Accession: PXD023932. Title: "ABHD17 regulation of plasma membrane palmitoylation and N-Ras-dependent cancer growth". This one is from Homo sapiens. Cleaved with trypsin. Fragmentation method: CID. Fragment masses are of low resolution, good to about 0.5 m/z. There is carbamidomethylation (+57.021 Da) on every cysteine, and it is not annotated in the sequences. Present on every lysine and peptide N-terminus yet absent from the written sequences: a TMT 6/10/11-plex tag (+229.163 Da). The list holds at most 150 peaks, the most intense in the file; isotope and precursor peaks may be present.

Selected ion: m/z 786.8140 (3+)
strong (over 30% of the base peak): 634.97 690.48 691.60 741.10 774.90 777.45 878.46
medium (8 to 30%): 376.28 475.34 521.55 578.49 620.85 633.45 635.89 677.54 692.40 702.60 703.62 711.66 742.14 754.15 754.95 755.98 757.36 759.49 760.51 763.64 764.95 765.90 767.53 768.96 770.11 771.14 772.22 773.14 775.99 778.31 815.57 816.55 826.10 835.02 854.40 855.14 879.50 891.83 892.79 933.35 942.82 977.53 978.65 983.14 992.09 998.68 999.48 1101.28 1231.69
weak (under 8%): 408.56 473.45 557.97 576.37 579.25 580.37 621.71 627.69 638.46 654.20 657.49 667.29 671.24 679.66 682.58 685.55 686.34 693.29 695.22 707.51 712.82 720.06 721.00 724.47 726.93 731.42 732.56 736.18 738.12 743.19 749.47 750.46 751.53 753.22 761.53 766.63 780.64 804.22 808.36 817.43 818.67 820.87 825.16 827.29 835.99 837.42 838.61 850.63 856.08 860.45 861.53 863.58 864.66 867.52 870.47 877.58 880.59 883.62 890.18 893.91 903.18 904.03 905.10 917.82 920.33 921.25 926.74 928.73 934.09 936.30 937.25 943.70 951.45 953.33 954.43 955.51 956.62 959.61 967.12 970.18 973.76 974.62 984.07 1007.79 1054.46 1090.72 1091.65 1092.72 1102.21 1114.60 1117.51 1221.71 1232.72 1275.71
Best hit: DLKPENILVTSGGTVK
Certainty: almost certain
Modified residues: only the fixed ones; Calculated mass: 2357.4138 Da; Error: +2.7 ppm; Matched intensity: 36%; Bonds covered: 12 of 15; Source protein: Cyclin-dependent kinase 4 (CDK4, P11802); Protein positions: 140-155; Species: Homo sapiens; Precursor neutral mass: 2357.420 Da; Residues whose order the peaks leave open: D1-K3, P4-E5
Fragment annotation:
y1+	376.28
y2+	475.34
y3+	576.37
y4+	633.45
y5+	690.48
y6+	777.45
y7+	878.46
y8+	977.53
y9+	1090.72
b3+	815.57
b5++	521.55
b6++	578.49
b7++	634.97
b8++	691.60
b9++	741.10
b11++	835.02
b15++	992.09
b11-H2O++	826.10
b15-H2O++	983.14
y6+ iso1	778.31
y7+ iso1	879.50
y8+ iso1	978.65